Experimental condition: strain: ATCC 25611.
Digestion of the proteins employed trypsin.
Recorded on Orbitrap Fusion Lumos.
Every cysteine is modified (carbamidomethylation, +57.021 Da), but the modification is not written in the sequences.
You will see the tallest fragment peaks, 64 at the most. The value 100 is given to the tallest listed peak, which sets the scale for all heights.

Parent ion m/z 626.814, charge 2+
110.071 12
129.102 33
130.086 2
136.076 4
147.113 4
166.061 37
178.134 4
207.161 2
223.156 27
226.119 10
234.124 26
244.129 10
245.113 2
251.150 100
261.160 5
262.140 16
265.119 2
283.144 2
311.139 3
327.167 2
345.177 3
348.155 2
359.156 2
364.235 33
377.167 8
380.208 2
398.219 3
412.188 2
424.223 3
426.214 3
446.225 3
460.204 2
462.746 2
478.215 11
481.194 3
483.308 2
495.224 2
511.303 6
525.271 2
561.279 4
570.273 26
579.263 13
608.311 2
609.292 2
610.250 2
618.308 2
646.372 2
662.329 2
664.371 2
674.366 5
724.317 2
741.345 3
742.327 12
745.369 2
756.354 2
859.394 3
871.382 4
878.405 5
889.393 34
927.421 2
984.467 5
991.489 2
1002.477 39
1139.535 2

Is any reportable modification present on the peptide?
No, there is none to report.

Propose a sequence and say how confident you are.
IHIFYTTDKD
Reliability: very strong

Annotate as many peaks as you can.
| m/z | ion |
|---|---|
| 110.071 | H immonium |
| 136.076 | Y immonium |
| 223.156 | a2 |
| 244.129 | y2-H2O |
| 245.113 | y2-NH3 |
| 251.150 | b2 |
| 261.160 | internal IF |
| 262.140 | y2 |
| 265.119 | internal YT |
| 283.144 | internal FY-CO |
| 311.139 | internal FY |
| 327.167 | internal TDK-H2O |
| 345.177 | internal TDK |
| 359.156 | y3-H2O |
| 364.235 | b3 |
| 377.167 | y3 |
| 398.219 | internal HIF |
| 412.188 | internal FYT |
| 424.223 | internal IFY |
| 446.225 | internal TTDK |
| 460.204 | y4-H2O |
| 478.215 | y4 |
| 481.194 | internal YTTD |
| 483.308 | a4 |
| 511.303 | b4 |
| 525.271 | internal IFYT |
| 561.279 | internal HIFY |
| 570.273 | y9^2 |
| 579.263 | y5 |
| 618.308 | p-NH3^2 |
| 646.372 | a5 |
| 674.366 | b5 |
| 724.317 | y6-H2O |
| 742.327 | y6 |
| 871.382 | y7-H2O |
| 889.393 | y7 |
| 984.467 | y8-H2O |
| 991.489 | b8 |
| 1002.477 | y8 |
| 1139.535 | y9 |

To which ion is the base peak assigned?
Peak at m/z 251.150, assigned b2: the first 2 residues (IH), charge 1+.

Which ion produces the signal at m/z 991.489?
The peak at m/z 991.489 belongs to b8, i.e. the first 8 residues (IHIFYTTD), charge 1+.